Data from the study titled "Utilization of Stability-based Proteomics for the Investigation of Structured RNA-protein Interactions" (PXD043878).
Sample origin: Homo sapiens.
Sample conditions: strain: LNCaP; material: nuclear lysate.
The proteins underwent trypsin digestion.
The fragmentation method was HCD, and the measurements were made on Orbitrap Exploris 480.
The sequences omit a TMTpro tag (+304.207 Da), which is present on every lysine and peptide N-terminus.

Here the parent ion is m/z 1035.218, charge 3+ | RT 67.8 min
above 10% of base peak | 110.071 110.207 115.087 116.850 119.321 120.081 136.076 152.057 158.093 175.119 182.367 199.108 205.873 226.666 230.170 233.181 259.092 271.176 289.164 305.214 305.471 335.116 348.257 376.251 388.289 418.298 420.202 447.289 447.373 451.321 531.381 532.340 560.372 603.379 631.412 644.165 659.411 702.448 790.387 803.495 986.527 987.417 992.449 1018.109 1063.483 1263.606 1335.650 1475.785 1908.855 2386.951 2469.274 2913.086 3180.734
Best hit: AALAATLEEYKATVASDQIEMNR
Probability correct: 99%
Mods: only the fixed ones; Intensity explained: 45%; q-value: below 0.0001; From protein: Cytospin-A (SPECC1L, Q69YQ0); Location: 556-578; Species: Homo sapiens; Neutral mass: 3102.632 Da; Order not fixed by the main ion series: L7-A12, T13-V14, S16-D17, Q18-E20
Marked peaks: immonium Y = 136.076; y1-NH3+ = 158.093; y1+ = 175.119; y2+ = 289.164; whole tag = 305.214; a1+ = 348.257; b1+ = 376.251; y3+ = 420.202; b2+ = 447.289; b3+ = 560.372; b4+ = 631.412; b5+ = 702.448; y6+ = 790.387; b6+ = 803.495; y8+ = 992.449; y9+ = 1063.483; y11+ = 1263.606